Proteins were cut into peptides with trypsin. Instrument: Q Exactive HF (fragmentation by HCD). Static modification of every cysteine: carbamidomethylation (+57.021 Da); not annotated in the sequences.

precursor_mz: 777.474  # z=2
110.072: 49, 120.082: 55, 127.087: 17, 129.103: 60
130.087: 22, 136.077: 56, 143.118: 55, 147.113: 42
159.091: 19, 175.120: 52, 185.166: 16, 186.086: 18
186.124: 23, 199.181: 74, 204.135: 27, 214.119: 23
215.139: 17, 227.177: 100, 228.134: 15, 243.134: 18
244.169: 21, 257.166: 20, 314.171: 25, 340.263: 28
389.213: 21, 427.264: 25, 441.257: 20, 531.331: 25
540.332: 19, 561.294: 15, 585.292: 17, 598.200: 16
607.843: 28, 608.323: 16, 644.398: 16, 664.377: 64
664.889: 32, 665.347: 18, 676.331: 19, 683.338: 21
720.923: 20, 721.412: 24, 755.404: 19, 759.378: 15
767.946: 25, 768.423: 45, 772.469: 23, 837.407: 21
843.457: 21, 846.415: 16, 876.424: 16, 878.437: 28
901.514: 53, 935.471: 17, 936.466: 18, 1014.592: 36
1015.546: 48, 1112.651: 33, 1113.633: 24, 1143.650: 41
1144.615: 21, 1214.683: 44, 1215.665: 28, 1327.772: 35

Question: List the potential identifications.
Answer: ILLAELEQLK(+14.02)GQGK
Probability correct: 90%
Alternative assignments: none in contention

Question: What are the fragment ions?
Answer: [(227.177, "b2+"), (199.181, "a2+"), (664.377, "y12++"), (129.103, "y1-H2O+"), (901.514, "y8+"), (1214.683, "y11+"), (147.113, "y1+"), (1143.650, "y10+"), (1014.592, "y9+"), (1327.772, "y12+"), (340.263, "b3+"), (607.843, "y11++"), (204.135, "y2+"), (314.171, "internal LAE"), (531.331, "y5+"), (772.469, "y7+"), (186.124, "y2-H2O+"), (130.087, "y1-NH3+"), (389.213, "y4+"), (720.923, "y13++"), (540.332, "b5+"), (644.398, "y6+")]